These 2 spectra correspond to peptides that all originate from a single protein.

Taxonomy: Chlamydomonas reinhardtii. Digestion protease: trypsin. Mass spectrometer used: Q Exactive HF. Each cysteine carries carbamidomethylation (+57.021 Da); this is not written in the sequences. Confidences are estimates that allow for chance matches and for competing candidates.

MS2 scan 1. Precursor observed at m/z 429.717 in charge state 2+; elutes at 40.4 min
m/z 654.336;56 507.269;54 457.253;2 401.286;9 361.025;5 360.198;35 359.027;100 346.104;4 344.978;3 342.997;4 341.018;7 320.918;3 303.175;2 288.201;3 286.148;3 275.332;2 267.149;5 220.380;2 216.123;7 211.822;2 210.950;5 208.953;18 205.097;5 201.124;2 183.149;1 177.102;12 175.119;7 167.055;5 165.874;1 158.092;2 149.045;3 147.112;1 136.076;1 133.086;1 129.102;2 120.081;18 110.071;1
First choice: GFFFGGAR - 0.99
Peak identities:
m/z 654.336;56 [y6] 507.269;54 [y5] 457.253;2 [?] 401.286;9 [?] 361.025;5 [?] 360.198;35 [y4] 359.027;100 [?] 346.104;4 [?] 344.978;3 [?] 342.997;4 [?] 341.018;7 [?] 320.918;3 [?] 303.175;2 [y3] 288.201;3 [?] 286.148;3 [y3-NH3] 275.332;2 [?] 267.149;5 [?] 220.380;2 [?] 216.123;7 [?] 211.822;2 [?] 210.950;5 [?] 208.953;18 [?] 205.097;5 [b2] 201.124;2 [?] 183.149;1 [?] 177.102;12 [a2] 175.119;7 [y1] 167.055;5 [?] 165.874;1 [?] 158.092;2 [y1-NH3] 149.045;3 [?] 147.112;1 [?] 136.076;1 [?] 133.086;1 [?] 129.102;2 [?] 120.081;18 [imm(F)] 110.071;1 [?]

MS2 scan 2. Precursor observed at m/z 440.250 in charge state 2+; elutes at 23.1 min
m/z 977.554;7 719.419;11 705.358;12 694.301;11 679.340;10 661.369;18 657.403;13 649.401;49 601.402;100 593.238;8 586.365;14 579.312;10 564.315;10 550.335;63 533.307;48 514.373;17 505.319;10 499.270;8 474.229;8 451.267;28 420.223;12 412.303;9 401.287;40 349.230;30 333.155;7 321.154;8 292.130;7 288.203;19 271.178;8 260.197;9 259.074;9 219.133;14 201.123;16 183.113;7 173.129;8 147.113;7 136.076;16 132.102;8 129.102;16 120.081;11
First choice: KYAGLQSL - 0.99
Peak identities:
m/z 977.554;7 [?] 719.419;11 [?] 705.358;12 [?] 694.301;11 [?] 679.340;10 [?] 661.369;18 [b6] 657.403;13 [?] 649.401;49 [?] 601.402;100 [?] 593.238;8 [?] 586.365;14 [?] 579.312;10 [?] 564.315;10 [?] 550.335;63 [?] 533.307;48 [b5] 514.373;17 [?] 505.319;10 [?] 499.270;8 [?] 474.229;8 [?] 451.267;28 [?] 420.223;12 [b4] 412.303;9 [?] 401.287;40 [?] 349.230;30 [?] 333.155;7 [?] 321.154;8 [?] 292.130;7 [?] 288.203;19 [?] 271.178;8 [?] 260.197;9 [?] 259.074;9 [?] 219.133;14 [y2] 201.123;16 [y2-H2O] 183.113;7 [?] 173.129;8 [?] 147.113;7 [?] 136.076;16 [imm(Y)] 132.102;8 [y1] 129.102;16 [?] 120.081;11 [?]

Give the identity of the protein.
Mitochondrial substrate carrier protein (CHLRE_15g641200v5, A8JHJ5).

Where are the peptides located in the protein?
GFFFGGAR (104-111), KYAGLQSL (308-315).

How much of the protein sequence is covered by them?
5% (16 of 315 residues).